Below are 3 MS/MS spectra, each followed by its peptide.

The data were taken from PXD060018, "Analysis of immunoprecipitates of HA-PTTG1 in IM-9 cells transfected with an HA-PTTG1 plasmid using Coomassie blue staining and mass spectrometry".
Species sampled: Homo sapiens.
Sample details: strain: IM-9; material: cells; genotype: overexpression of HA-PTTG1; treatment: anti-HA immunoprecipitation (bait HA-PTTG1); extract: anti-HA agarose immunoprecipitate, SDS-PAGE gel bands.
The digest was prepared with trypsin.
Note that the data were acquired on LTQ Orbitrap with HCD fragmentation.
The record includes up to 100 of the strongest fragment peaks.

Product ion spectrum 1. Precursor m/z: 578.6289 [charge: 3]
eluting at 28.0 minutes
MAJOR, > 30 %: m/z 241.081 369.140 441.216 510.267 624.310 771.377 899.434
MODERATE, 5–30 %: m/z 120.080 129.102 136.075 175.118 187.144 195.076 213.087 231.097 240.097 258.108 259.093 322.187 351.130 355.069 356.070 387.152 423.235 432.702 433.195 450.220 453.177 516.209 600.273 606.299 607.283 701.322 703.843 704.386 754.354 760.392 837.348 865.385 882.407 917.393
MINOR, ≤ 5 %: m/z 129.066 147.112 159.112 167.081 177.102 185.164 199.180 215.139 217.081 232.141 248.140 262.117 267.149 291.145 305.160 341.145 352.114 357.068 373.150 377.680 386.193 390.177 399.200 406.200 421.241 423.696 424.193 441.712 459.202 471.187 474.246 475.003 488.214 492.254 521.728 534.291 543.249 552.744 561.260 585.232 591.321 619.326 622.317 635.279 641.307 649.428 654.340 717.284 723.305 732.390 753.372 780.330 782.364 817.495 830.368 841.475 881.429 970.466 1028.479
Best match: GLKYELISETGGSHDK (probable, 90%)
Molecular formula: C75H120N20O27; Theoretical neutral mass: 1732.8632 Da; Error: +1.0 ppm; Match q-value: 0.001
Peak identities:
129.102 → y1-H2O
136.075 → imm(Y)
147.112 → y1
399.200 → y3
459.202 → y9²⁺
543.249 → y5
591.321 → b5
600.273 → y6
701.322 → y7
704.386 → b6
817.495 → b7
830.368 → y8
917.393 → y9
Probable co-eluting peptide: EEQFNSTFR (2+), giving y1 175.118, b2 259.093, y2 322.187, b3 387.152, y3 423.235, y4 510.267, y5 624.310, y6 771.377, y7 899.434, y8 1028.479

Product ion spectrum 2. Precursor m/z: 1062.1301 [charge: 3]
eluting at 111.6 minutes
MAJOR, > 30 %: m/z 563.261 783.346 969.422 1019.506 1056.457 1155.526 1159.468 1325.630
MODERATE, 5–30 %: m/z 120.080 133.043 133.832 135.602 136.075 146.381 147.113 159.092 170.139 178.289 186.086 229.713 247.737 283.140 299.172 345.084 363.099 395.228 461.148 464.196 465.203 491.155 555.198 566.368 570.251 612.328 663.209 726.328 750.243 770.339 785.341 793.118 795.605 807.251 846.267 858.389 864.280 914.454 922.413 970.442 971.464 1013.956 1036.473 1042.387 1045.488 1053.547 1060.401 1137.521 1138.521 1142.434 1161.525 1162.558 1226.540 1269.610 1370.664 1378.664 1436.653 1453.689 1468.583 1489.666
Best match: DSC[+57.0215]QGDSGGPVVC[+57.0215]NGQLQGIVSWGYGC[+57.0215]AQK (secure, 99%)
Molecular formula: C131H202N40O47S3; Theoretical neutral mass: 3183.3808 Da; Error: -3.9 ppm; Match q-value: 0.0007
Peak identities:
133.043 → imm(C(cam))
136.075 → imm(Y)
147.113 → y1
159.092 → imm(W)
186.086 → internal-QG
299.172 → internal-GQL
345.084 → b3-H2O
363.099 → b3
461.148 → internal-C[+57.0215]QGD
464.196 → internal-WGYG
491.155 → b4
563.261 → y5
663.209 → b6
726.328 → y6
750.243 → b7
783.346 → y7
807.251 → b8
846.267 → b9-H2O
864.280 → b9
969.422 → y8
1042.387 → b11-H2O
1056.457 → y9
1060.401 → b11
1137.521 → y10-H2O
1138.521 → y10-H2O iso1
1142.434 → b12-NH3
1155.526 → y10
1159.468 → b12
1325.630 → y12
1436.653 → y13-NH3
1453.689 → y13

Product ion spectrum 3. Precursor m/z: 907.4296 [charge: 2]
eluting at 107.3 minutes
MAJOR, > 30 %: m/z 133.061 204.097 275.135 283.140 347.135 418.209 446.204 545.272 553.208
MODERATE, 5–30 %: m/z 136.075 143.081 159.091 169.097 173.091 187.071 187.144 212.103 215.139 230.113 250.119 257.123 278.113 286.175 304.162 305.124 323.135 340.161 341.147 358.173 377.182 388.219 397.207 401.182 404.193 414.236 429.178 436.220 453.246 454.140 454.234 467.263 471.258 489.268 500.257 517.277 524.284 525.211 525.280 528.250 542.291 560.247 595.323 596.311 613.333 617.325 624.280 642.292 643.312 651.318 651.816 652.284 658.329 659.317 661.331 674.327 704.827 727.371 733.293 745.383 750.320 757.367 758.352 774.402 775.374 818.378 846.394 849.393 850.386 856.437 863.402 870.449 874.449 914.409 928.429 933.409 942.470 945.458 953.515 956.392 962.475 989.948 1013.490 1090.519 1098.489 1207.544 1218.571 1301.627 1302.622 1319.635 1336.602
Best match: GVVFNEMKGAFTDNER (probable, 90%)
Molecular formula: C78H120N22O26S; Theoretical neutral mass: 1812.8465 Da; Error: -1.0 ppm; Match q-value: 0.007
Peak identities:
304.162 → y2
401.182 → y3-NH3
418.209 → y3
446.204 → y8-H2O²⁺
500.257 → b5-NH3
517.277 → b5
945.458 → b9-NH3
962.475 → b9